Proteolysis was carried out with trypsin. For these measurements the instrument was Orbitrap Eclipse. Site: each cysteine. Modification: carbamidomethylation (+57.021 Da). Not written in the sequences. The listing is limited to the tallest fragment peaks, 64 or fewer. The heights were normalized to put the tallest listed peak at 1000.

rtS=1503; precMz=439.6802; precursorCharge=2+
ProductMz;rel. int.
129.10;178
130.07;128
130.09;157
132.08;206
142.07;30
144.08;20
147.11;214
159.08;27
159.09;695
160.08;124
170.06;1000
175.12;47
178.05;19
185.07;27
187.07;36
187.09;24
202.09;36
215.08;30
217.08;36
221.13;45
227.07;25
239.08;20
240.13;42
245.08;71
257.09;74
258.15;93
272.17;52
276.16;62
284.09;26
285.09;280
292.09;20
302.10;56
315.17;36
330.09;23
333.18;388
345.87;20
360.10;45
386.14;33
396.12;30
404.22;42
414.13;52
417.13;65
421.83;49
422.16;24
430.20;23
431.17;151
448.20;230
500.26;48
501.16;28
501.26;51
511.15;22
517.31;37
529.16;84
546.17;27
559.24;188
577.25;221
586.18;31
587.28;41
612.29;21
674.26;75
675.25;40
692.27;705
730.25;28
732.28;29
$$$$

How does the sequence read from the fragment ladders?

Converting the precursor at m/z 439.6802 (2+) to neutral mass gives 877.346 Da.

y series | from C-terminus | start H2O + H+ (19.018):
y1 147.11: +128.09 = K
y2 276.16: +129.05 = E
y3 333.18: +57.02 = G
y4 448.20: +115.02 = D
y5 577.25: +129.05 = E
y6 692.27: +115.02 = D
Taking the last y ion from MH+ leaves 186.08 = W

Matched peptide: WDEDGEK. Calculated mass: 877.345 Da.

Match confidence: almost certain, 99%
Peak labels:
129.10	y1-H2O
130.09	y1-NH3
147.11	y1
159.09	W immonium
187.07	GE internal
217.08	DE-CO internal
227.07	DE-H2O internal
245.08	DE internal
258.15	y2-H2O
276.16	y2
315.17	y3-H2O
333.18	y3
360.10	DED internal
417.13	DEDG internal
430.20	y4-H2O
431.17	prec-NH3 2+
448.20	y4
559.24	y5-H2O
577.25	y5
674.26	y6-H2O
675.25	y6-NH3
692.27	y6